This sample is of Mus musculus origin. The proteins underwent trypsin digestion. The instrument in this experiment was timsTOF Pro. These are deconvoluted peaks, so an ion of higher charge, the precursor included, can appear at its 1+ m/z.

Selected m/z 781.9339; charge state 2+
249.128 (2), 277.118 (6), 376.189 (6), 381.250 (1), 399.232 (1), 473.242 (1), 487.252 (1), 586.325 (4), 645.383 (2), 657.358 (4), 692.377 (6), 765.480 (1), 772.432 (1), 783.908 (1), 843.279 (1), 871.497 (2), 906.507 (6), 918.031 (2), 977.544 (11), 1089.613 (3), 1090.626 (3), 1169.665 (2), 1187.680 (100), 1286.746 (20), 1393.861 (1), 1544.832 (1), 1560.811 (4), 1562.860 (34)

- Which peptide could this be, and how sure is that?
  FEVPIAK[hydroxyisobutyryl]FQELR
Conf.: 0.90

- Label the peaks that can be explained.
  249.128 is a2; 277.118 is b2; 376.189 is b3; 381.250 is internal VPIA; 399.232 is y3-H2O; 473.242 is b4; 586.325 is b5; 657.358 is b6; 692.377 is y5; 871.497 is b7; 906.507 is y6; 977.544 is y7; 1090.626 is y8; 1169.665 is y9-H2O; 1187.680 is y9; 1286.746 is y10; 1562.860 is parent

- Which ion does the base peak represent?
  Identity of m/z 1187.680: y9 - the last 9 residues (PIAKFQELR), charge 1+.